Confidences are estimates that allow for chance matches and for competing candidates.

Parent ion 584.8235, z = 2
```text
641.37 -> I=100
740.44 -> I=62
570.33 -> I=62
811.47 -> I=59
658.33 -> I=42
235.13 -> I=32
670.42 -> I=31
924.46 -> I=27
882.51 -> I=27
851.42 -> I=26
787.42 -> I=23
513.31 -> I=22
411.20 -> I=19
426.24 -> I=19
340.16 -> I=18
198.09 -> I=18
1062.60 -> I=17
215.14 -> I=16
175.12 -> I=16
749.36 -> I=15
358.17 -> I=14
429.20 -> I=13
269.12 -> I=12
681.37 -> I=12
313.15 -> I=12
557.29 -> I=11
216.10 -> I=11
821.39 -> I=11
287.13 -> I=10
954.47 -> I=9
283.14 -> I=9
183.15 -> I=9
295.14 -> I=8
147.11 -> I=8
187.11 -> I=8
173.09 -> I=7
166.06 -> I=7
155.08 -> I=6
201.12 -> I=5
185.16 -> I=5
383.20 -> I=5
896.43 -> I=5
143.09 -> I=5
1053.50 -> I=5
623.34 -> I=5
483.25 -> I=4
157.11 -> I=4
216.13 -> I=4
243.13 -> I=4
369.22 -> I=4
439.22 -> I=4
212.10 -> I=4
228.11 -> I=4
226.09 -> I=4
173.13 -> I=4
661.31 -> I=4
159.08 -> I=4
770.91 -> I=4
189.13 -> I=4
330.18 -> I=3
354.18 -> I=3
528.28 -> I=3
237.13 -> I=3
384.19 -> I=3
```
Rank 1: AGSAAAVAGPGIGR[+14.0157]
Assignment confidence: 70%
Lower-ranked matches: other (30%)
Marked peaks:
189.13 → y1
513.31 → y5
570.33 → y6
641.37 → y7
740.44 → y8
811.47 → y9
882.51 → y10
216.10 → b3
287.13 → b4
358.17 → b5
429.20 → b6
528.28 → b7
198.09 → b3-18
269.12 → b4-18
340.16 → b5-18
411.20 → b6-18
330.18 → a5
155.08 → internal-GP
159.08 → internal-SA
212.10 → internal-GPG
283.14 → internal-AGPG

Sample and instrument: Sample: Arabidopsis thaliana. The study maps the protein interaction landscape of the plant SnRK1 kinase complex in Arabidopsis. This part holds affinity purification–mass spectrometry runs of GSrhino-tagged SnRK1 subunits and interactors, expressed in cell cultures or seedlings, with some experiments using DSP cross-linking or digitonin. Enzymatic digestion was performed using trypsin.